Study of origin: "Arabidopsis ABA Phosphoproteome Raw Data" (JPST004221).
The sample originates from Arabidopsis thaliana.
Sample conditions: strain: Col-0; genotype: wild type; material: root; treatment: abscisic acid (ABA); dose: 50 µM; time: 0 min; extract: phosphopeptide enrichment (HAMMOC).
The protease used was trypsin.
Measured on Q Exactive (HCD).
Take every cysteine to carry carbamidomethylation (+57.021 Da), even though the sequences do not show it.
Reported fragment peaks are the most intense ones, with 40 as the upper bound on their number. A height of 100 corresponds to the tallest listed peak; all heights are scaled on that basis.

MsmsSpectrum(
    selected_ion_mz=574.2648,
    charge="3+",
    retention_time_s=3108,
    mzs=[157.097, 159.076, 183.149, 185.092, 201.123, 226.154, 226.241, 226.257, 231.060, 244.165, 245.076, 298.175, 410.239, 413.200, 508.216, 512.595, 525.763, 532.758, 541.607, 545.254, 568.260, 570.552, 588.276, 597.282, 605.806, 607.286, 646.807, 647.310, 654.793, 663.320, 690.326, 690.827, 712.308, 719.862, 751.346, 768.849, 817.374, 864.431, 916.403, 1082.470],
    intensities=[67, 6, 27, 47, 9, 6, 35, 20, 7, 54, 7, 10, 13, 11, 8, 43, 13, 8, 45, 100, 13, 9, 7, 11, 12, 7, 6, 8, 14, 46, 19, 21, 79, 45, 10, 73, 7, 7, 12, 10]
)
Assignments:
244.165: y2 +PK
508.216: y4 +PS(ph)
751.346: y6 +SR
864.431: y7 +L
532.758: y9++ +AE
597.282: y10++ +E
654.793: y11++ +D
712.308: y12++ +D
768.849: y13++ +I
817.374: y14++ +P
545.254: y14+++
185.092: b2 +SP
298.175: b3 +I
413.200: b4 +D
607.286: b11++
226.154: y2-H2O
410.239: y4-H3PO4
588.276: y10-H2O++
605.806: y11-H3PO4++
663.320: y12-H3PO4++
719.862: y13-H3PO4++
646.807: b12-H2O++
690.326: b13-H3PO4++
157.097: a2
541.607: precursor-H3PO4+++
568.260: precursor-H2O+++
201.123: internal LS
231.060: internal DD
245.076: internal DE
647.310: b12-H2O++ isotope
690.827: b13-H3PO4++ isotope
Likeliest peptide: SPIDDEAELSRPS(ph)PK 98%
PTMs: phosphorylation on S13
Monoisotopic mass: 1719.7717 Da
Error: +0.5 ppm
Bonds covered: 10 of 14
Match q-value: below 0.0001
Residues whose order the peaks leave open: A7-E8, S10-R11, P12-S13, P14-K15